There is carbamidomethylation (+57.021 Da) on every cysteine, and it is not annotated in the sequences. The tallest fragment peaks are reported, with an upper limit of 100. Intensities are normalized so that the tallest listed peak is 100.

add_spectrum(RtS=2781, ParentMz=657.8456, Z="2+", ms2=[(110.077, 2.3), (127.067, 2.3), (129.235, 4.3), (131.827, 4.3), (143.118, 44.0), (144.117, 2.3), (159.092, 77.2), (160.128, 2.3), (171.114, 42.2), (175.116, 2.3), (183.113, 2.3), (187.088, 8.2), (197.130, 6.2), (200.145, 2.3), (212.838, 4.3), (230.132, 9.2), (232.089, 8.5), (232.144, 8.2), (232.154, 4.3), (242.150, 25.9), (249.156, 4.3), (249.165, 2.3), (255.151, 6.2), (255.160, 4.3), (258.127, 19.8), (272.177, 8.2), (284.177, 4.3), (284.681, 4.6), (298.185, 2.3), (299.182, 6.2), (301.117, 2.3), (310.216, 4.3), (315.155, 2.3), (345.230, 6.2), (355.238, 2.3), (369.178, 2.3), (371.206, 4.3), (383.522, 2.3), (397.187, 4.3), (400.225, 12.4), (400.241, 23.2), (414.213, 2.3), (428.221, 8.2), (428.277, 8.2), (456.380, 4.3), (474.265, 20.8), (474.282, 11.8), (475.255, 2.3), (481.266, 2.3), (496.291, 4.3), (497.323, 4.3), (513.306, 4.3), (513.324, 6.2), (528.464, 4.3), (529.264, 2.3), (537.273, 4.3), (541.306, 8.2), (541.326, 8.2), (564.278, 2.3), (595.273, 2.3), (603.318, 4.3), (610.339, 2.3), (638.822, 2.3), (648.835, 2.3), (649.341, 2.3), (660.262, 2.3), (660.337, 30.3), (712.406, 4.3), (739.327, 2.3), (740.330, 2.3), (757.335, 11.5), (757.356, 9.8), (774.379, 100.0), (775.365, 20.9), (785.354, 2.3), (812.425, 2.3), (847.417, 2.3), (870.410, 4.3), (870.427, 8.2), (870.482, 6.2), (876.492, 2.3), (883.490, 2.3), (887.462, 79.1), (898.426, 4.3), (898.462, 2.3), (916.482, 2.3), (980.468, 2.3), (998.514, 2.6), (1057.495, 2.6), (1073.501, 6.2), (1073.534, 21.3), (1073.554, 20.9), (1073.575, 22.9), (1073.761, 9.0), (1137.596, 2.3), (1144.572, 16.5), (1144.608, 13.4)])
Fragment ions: 175.116 = y1+, 232.144 = y2+, 345.230 = y3+, 474.265 = y4+, 603.318 = y5+, 660.337 = y6+, 774.379 = y7+, 887.462 = y8+, 1073.534 = y9+, 537.273 = y9++, 1144.572 = y10+, 171.114 = b2+, 242.150 = b3+, 428.221 = b4+, 541.306 = b5+, 757.356 = y7-NH3+, 870.427 = y8-NH3+, 564.278 = y10-NH3++, 143.118 = a2+, 400.241 = a4+, 513.324 = a5+, 648.835 = prec-H2O++, 649.341 = prec-NH3++, 230.132 = internal-AW-CO, 258.127 = internal-AW, 301.117 = internal-NGE, 371.206 = internal-LAW, 414.213 = internal-WLN, 159.092 = W immonium
Leading candidate: GLAWLNGEEIGR
ID confidence: very high, 99%
Molecular formula: C58H91N17O18; Calculated mass: 1313.6728 Da; Explained intensity: 63%; Bonds covered: 10 of 11; Residues whose order the peaks leave open: G1-L2

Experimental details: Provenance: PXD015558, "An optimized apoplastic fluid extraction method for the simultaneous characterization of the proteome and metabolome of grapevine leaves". The biological material was derived from Vitis vinifera. Recorded for this sample: material: leaf apoplastic fluid; extract: apoplastic proteins, methanol/ammonium acetate precipitated, in-gel trypsin digest. Proteins were digested with trypsin. The measurements were made on TripleTOF 6600.